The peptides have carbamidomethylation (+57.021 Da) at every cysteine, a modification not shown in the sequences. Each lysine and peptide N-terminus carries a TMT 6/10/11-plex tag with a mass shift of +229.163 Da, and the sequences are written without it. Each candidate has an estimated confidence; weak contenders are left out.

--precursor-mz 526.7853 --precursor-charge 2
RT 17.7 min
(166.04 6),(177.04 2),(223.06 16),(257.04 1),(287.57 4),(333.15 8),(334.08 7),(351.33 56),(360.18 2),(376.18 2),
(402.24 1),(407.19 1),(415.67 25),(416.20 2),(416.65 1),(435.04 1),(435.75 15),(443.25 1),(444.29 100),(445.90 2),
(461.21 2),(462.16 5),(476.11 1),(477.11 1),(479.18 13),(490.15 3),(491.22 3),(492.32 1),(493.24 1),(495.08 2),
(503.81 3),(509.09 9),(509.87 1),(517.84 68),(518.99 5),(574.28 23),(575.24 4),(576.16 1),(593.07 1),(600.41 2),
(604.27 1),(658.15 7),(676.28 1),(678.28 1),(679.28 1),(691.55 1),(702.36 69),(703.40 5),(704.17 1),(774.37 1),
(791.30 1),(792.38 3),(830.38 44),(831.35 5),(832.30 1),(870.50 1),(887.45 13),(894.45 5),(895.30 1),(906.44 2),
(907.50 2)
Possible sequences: {"GSSLQQGF": "very high, 99%"}
Theoretical neutral mass: 1051.5501 Da; Intensity explained: 58%; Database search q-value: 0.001; Organism: Escherichia coli; Neutral mass: 1051.556 Da; Termini: one end was not made by the enzyme; Residues the ladder does not order: G1-L4
Explained peaks: 702.36 (b5) | 517.84 (p-H2O 2+) | 351.33 (y3) | 830.38 (b6) | 574.28 (b4) | 223.06 (y2) | 887.45 (b7) | 479.18 (y4) | 333.15 (y3-H2O) | 166.04 (y1) | 703.40 (b5 iso1) | 462.16 (y4-NH3) | 831.35 (b6 iso1)

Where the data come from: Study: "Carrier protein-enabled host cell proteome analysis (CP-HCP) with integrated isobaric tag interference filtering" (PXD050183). The sample analysed here came from Escherichia coli. The sample was digested using trypsin. Mass spectrometer Orbitrap Fusion, fragmentation CID. Fragment m/z values are accurate only to about 0.5.